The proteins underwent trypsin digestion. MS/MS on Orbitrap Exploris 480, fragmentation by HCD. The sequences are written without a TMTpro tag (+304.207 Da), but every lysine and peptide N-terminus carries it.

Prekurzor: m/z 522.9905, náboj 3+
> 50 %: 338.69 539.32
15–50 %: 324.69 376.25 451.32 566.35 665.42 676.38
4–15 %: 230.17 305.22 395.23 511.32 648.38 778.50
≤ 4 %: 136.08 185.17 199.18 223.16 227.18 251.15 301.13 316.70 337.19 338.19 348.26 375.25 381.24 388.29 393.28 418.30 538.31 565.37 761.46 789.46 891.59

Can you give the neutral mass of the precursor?
The expression (m/z − 1.00728) × 3 evaluates to 1565.950 Da.

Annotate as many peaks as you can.
y1 +K (451.32), y2 +D (566.35), y3 +V (665.42), y4 +L (778.50), y5 +L (891.59), b1 +A (376.25), b2 +Y (539.32), b3 +H (676.38), b3^2+ (338.69), b4 +L (789.46), b4^2+ (395.23), y4-NH3^2+ (381.24), a1 (348.26), a2 (511.32), a3 (648.38), a4 (761.46), internal-LL-CO (199.18), internal-HL-CO (223.16), internal-LL (227.18), internal-HL (251.15), internal-YH (301.13), imm. Y (136.08), cleaved tag (305.22)

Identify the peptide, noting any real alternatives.
  AYHLLVDK (prob. 99%)

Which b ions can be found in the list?
b1, b2, b3 and b4.